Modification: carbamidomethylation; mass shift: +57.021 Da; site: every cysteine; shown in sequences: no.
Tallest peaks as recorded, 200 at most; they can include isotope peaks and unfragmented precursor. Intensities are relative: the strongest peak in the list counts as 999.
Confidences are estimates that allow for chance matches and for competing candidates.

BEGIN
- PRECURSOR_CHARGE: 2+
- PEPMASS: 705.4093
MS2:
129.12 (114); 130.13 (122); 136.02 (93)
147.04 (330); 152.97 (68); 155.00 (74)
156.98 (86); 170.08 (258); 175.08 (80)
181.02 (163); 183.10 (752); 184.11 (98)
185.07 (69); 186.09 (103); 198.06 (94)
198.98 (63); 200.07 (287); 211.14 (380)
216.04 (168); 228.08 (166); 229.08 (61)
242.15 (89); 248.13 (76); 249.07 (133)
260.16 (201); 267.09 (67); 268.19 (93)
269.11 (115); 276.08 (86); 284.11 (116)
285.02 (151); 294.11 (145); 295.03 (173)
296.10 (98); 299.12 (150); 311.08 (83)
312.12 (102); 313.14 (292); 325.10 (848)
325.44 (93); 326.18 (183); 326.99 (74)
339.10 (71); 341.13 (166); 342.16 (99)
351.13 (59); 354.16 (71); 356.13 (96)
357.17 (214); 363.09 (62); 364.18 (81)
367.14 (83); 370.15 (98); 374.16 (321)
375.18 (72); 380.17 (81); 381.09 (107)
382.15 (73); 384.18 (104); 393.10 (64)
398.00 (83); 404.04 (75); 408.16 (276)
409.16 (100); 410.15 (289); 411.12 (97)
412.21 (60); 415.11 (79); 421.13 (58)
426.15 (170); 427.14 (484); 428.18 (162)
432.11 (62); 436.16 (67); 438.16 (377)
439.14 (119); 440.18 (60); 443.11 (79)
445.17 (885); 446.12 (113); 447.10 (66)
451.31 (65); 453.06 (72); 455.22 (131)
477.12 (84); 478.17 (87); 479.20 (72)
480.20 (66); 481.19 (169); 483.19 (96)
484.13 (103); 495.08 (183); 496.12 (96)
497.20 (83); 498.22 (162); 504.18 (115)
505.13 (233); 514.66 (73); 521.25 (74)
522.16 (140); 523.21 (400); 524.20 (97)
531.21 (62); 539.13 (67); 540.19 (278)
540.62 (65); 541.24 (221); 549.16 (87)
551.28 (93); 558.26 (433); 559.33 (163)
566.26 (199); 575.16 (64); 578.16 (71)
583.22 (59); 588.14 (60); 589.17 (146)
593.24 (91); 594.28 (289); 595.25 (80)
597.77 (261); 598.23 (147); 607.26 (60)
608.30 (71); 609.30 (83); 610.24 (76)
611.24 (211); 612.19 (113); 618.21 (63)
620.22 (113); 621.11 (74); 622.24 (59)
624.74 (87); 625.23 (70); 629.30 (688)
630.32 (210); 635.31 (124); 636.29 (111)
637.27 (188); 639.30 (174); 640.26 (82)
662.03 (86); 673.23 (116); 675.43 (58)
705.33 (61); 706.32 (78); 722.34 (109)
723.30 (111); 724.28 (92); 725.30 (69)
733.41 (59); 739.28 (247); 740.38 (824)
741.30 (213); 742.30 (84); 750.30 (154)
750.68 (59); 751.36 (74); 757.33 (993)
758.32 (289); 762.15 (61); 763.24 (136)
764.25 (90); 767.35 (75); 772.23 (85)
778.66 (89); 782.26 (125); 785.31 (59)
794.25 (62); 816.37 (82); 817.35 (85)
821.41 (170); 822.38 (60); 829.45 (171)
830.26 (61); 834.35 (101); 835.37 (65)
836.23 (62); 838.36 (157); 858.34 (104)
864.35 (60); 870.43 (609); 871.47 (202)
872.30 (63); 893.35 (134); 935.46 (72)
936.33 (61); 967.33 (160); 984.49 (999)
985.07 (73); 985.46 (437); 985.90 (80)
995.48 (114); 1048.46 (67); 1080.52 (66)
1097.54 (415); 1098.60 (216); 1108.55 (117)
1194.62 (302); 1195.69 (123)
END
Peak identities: 147.04 (y1), 260.16 (y2), 374.16 (y3), 445.17 (y4), 558.26 (y5), 629.30 (y6), 757.33 (y7), 870.43 (y8), 984.49 (y9), 1097.54 (y10), 1194.62 (y11), 216.04 (b3), 313.14 (b4), 426.15 (b5), 540.19 (b6), 356.13 (y3-H2O), 357.17 (y3-NH3), 427.14 (y4-H2O), 740.38 (y7-NH3), 1080.52 (y10-NH3), 198.06 (b3-H2O), 295.03 (b4-H2O), 408.16 (b5-H2O), 522.16 (b6-H2O), 523.21 (b6-NH3), 834.35 (b9-H2O), 285.02 (a4), 625.23 (a7), 375.18 (y3 13C), 409.16 (b5-H2O 13C), 446.12 (y4 13C), 524.20 (b6-NH3 13C), 559.33 (y5 13C), 630.32 (y6 13C), 741.30 (y7-NH3 13C), 758.32 (y7 13C), 871.47 (y8 13C), 1098.60 (y10 13C), 1195.69 (y11 13C)
Putative peptide: GGTPLNIQAIANIK
Confidence: very high
Molecular formula: C62H108N18O19
Matched intensity: 39%
Backbone bonds with an ion: 11 of 13
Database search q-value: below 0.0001
Source protein: Band 7 protein (Tery_0314, Q119N4)
Order not shown by the fragments: G1-T3

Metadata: Species sampled: Trichodesmium erythraeum IMS101. Sample conditions: strain: IMS101. Cleaved with trypsin. The mass spectrometer used for acquisition was Orbitrap Fusion. Low-resolution MS/MS; allow 0.5 m/z on fragment masses.